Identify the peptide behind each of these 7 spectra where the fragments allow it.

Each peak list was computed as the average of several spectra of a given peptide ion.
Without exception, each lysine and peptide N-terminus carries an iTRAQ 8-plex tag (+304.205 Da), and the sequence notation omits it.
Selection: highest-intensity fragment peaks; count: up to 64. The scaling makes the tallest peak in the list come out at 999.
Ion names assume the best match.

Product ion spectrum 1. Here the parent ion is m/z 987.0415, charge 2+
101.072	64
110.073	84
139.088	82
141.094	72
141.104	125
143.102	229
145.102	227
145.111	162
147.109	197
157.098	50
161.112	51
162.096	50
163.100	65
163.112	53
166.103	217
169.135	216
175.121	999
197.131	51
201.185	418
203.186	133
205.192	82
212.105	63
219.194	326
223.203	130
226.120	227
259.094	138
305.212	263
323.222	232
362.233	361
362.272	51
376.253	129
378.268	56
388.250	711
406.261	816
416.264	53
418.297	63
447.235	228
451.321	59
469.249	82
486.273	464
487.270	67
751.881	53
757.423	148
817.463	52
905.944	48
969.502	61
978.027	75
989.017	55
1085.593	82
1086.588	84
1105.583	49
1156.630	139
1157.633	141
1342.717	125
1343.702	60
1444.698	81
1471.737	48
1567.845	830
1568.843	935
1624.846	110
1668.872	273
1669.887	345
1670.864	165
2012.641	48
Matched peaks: 175.121 is y1; 486.273 is y4; 757.423 is y7; 1085.593 is y10; 1156.630 is y11; 1342.717 is y12; 1567.845 is y14; 406.261 is b1; 817.463 is b4; 469.249 is y4-NH3; 1086.588 is b7-NH3; 378.268 is a1; 978.027 is prec-H2O++; 101.072 is imm. Q; 305.212 is cleaved tag; 487.270 is y4 isotope; 1157.633 is y11 isotope; 1343.702 is y12 isotope; 1568.843 is y14 isotope
Candidates:
1. TPQWASQITGIPVDR [99%]
Backbone bonds with an ion: 7 of 14

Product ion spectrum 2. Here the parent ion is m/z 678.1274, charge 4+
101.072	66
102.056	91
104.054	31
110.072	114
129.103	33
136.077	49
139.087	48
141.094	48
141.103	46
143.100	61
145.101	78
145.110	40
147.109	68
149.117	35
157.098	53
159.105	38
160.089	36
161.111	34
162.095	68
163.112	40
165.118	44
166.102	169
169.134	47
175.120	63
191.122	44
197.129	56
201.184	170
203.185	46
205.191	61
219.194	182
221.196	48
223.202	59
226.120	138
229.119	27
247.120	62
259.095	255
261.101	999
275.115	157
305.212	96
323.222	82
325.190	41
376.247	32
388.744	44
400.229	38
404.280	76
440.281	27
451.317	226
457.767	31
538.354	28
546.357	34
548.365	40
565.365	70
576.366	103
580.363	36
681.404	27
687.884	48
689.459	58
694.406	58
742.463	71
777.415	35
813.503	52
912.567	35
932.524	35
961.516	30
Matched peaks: 451.317 is y1; 565.365 is y2; 694.406 is y3; 687.884 is y9++; 576.366 is b3; 689.459 is b4; 932.524 is b7-H2O; 548.365 is a3; 101.072 is imm. Q; 102.056 is imm. E; 305.212 is cleaved tag
Candidates:
1. TGLLSSSAASGVPQVENLENK [90%]
Backbone bonds with an ion: 6 of 20

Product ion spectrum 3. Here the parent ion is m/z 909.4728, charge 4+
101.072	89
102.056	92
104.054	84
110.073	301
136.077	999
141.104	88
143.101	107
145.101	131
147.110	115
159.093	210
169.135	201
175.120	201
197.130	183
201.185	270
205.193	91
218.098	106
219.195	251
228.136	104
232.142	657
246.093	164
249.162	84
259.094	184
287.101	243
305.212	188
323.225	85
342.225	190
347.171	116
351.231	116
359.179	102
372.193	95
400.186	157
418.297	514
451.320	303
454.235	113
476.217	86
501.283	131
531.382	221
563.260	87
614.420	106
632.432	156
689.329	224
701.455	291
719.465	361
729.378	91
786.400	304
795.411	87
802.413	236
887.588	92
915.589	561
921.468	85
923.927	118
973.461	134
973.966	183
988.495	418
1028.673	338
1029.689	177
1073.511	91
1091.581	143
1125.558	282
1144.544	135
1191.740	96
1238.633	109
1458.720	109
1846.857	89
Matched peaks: 175.120 is y1; 232.142 is y2; 347.171 is y3; 476.217 is y4; 689.329 is y6; 802.413 is y7; 988.495 is y8; 1125.558 is y9; 1238.633 is y10; 1458.720 is y12; 1846.857 is y16; 923.927 is y16++; 973.461 is y17++; 418.297 is b1; 531.382 is b2; 632.432 is b3; 719.465 is b4; 915.589 is b6; 1028.673 is b7; 1191.740 is b8; 614.420 is b3-H2O; 701.455 is b4-H2O; 887.588 is a6; 169.135 is internal PV-CO; 197.130 is internal PV; 228.136 is internal NL; 287.101 is internal N(deam)GN; 400.186 is internal N(deam)GNL; 102.056 is imm. E; 110.073 is imm. H; 136.077 is imm. Y; 159.093 is imm. W; 305.212 is cleaved tag; 973.966 is y17++ isotope; 1029.689 is b7 isotope
Candidates:
1. LLTSPVLYN(deam)GNLVVGDSEGYLHWINVEDGR [80%]
2. LLTSPVLYNGN(deam)LVVGDSEGYLHWINVEDGR [20%]

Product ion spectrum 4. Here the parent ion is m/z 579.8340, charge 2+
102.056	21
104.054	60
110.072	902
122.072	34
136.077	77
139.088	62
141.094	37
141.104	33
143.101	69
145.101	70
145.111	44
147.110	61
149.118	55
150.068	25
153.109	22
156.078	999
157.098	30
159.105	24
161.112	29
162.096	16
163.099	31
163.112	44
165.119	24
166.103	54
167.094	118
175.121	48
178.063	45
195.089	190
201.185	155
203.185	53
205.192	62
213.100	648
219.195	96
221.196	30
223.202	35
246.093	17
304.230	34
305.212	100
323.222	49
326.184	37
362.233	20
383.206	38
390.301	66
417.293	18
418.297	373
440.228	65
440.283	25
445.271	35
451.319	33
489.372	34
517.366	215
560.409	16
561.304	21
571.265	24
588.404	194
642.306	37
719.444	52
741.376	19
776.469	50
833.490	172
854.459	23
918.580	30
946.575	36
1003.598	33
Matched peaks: 156.078 is y1; 213.100 is y2; 326.184 is y3; 383.206 is y4; 440.228 is y5; 571.265 is y6; 642.306 is y7; 741.376 is y8; 418.297 is b1; 517.366 is b2; 588.404 is b3; 719.444 is b4; 776.469 is b5; 833.490 is b6; 946.575 is b7; 1003.598 is b8; 195.089 is y2-H2O; 390.301 is a1; 489.372 is a2; 560.409 is a3; 918.580 is a7; 246.093 is internal MGG; 104.054 is imm. M; 110.072 is imm. H; 305.212 is cleaved tag
Candidates:
1. LVAMGGIGH [99%]
Backbone bonds with an ion: 8 of 8

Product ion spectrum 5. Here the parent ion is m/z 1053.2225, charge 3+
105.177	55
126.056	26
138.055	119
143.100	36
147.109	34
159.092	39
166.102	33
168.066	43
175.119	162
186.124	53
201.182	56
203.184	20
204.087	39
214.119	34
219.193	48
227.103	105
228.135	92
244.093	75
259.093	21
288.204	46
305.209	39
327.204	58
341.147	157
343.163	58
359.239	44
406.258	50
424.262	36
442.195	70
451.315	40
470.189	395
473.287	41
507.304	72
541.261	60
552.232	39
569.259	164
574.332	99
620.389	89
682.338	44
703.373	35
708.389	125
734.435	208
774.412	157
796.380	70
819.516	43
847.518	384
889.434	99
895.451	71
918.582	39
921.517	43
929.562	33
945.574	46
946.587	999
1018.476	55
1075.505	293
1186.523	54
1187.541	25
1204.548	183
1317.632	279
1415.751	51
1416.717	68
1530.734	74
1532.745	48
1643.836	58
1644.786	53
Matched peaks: 175.119 is y1; 288.204 is y2; 359.239 is y3; 473.287 is y4; 574.332 is y5; 703.373 is y6; 774.412 is y7; 889.434 is y8; 1018.476 is y9; 1075.505 is y10; 1204.548 is y11; 1317.632 is y12; 1416.717 is y13; 1530.734 is y14; 1643.836 is y15; 406.258 is b1; 507.304 is b2; 620.389 is b3; 734.435 is b4; 847.518 is b5; 946.587 is b6; 1415.751 is b10; 1186.523 is y11-H2O; 1187.541 is y11-NH3; 929.562 is b6-NH3; 819.516 is a5; 918.582 is a6; 186.124 is internal NV-CO; 214.119 is internal NV; 227.103 is internal PE; 228.135 is internal IN; 244.093 is internal EN; 327.204 is internal NLV; 341.147 is internal PEN; 343.163 is internal NEV; 424.262 is internal NLVP; 470.189 is internal PENE; 569.259 is internal PENEV; 682.338 is internal PENEVL; 305.209 is cleaved tag
Candidates:
1. TTINLVPENEVLNVLEGEDAETNALR [99%]
Backbone bonds with an ion: 22 of 25

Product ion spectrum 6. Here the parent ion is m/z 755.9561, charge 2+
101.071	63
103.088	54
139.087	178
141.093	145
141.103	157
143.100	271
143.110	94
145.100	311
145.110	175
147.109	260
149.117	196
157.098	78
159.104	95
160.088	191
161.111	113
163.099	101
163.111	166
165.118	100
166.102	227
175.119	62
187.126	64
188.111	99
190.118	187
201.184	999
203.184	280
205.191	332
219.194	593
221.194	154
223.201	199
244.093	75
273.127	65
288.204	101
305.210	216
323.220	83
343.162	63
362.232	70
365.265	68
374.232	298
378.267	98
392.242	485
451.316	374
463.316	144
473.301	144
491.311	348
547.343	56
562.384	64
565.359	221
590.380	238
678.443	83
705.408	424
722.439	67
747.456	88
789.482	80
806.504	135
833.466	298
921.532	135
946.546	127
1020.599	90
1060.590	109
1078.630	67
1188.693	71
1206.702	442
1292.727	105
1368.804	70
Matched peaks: 451.316 is y1; 565.359 is y2; 678.443 is y3; 806.504 is y4; 921.532 is y5; 1020.599 is y6; 392.242 is b1; 491.311 is b2; 590.380 is b3; 705.408 is b4; 833.466 is b5; 946.546 is b6; 1060.590 is b7; 547.343 is y2-H2O; 789.482 is y4-NH3; 473.301 is b2-H2O; 463.316 is a2; 562.384 is a3; 343.162 is internal VDQ; 101.071 is imm. Q; 305.210 is cleaved tag
Candidates:
1. SVVDQINK [99%]
Backbone bonds with an ion: 7 of 7

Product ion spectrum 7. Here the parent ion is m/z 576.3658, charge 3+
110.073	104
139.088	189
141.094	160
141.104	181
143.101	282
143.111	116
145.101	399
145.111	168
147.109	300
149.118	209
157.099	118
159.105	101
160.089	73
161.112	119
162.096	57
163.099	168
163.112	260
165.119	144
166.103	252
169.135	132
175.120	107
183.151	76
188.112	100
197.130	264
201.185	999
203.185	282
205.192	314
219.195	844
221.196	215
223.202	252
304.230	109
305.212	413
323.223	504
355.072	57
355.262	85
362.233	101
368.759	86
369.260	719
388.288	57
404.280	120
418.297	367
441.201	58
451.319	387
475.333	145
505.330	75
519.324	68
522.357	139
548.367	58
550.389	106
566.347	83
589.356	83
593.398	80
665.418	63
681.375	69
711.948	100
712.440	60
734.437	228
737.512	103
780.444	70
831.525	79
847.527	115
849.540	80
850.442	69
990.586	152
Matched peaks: 451.319 is y1; 550.389 is y2; 665.418 is y3; 780.444 is y4; 990.586 is y6; 737.512 is b1; 369.260 is b1++; 589.356 is b5++; 305.212 is cleaved tag
Candidates:
1. KPLDDVK [90%]
Backbone bonds with an ion: 5 of 6

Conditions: The sample originates from Escherichia coli. Fragmentation used: HCD.